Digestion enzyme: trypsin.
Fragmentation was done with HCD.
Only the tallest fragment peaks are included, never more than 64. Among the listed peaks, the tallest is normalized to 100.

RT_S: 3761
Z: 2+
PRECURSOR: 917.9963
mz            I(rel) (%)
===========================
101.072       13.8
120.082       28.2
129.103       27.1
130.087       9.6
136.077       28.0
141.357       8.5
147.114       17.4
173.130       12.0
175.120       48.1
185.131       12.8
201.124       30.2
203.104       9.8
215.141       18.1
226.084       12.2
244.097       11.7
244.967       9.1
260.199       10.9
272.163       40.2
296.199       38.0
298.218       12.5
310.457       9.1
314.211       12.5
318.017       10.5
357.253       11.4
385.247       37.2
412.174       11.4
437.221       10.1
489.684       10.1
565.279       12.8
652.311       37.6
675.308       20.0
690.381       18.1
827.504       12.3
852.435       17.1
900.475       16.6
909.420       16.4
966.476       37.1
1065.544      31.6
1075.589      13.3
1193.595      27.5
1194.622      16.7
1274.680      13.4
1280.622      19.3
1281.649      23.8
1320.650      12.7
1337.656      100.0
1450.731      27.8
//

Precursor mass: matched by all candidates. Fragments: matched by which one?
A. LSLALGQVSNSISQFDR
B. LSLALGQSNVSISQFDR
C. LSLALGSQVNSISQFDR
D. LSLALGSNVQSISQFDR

LSLALGSQVNSISQFDR, labeled C.

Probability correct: 90%
Identified fragments: 101.072 = imm(Q), 120.082 = imm(F), 173.130 = a2, 175.120 = y1, 185.131 = internal LA, 201.124 = b2, 272.163 = internal SLA, 296.199 = b3-H2O, 298.218 = internal LAL, 314.211 = b3, 357.253 = a4, 385.247 = b4, 437.221 = y3, 565.279 = y4, 652.311 = y5, 852.435 = y7, 966.476 = y8, 1065.544 = y9, 1193.595 = y10, 1280.622 = y11, 1320.650 = y12-NH3, 1337.656 = y12, 1450.731 = y13